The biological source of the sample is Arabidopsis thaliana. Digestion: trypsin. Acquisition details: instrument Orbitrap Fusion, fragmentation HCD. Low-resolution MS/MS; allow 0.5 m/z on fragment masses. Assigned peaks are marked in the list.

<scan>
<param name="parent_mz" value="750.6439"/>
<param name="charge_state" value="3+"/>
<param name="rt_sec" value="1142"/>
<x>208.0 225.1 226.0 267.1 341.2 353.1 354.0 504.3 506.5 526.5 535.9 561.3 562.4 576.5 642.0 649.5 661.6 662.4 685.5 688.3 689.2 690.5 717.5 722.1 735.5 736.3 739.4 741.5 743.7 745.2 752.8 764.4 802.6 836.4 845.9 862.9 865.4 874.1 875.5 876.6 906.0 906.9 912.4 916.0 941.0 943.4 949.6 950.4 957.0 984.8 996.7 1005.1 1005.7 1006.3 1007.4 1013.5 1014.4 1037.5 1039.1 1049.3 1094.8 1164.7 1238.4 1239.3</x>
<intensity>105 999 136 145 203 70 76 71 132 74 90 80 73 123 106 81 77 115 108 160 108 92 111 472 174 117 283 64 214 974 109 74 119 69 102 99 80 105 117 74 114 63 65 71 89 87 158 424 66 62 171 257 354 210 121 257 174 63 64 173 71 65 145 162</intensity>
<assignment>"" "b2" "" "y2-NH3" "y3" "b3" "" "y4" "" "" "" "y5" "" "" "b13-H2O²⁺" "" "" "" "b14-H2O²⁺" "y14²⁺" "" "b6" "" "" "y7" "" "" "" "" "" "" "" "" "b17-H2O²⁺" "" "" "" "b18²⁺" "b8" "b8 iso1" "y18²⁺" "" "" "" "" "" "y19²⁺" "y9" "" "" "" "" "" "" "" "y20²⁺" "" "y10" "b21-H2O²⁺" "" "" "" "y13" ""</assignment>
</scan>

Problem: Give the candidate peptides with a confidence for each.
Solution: SHQSSYGQHGSGSSQSSGYGQH [0.99]

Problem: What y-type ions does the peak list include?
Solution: y3, y4, y5, y7, y9, y10, y13, y14, y18, y19 and y20.